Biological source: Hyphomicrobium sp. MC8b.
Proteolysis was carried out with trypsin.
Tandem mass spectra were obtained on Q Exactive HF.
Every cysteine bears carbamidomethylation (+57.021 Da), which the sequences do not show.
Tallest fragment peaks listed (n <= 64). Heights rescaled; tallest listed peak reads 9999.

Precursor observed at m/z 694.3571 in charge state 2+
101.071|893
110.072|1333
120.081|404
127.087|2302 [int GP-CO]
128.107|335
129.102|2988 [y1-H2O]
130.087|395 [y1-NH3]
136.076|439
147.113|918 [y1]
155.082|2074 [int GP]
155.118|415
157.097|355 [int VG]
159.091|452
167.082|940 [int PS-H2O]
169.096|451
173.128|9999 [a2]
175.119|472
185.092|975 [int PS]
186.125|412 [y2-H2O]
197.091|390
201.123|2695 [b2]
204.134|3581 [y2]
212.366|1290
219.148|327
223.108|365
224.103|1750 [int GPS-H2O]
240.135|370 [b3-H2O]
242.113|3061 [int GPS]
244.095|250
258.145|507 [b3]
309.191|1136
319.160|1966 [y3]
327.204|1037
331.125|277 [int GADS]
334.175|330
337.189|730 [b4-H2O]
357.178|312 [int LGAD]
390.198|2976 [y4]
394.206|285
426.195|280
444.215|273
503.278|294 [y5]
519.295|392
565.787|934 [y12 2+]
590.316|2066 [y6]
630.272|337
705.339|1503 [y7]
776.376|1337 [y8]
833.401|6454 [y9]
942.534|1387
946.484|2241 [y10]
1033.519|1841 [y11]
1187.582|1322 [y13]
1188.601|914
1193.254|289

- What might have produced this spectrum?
  - TVGPSLGADSIADGK	99%

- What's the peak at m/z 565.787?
  At m/z 565.787 the ion is y12 2+, which denotes the last 12 residues (PSLGADSIADGK), charge 2+.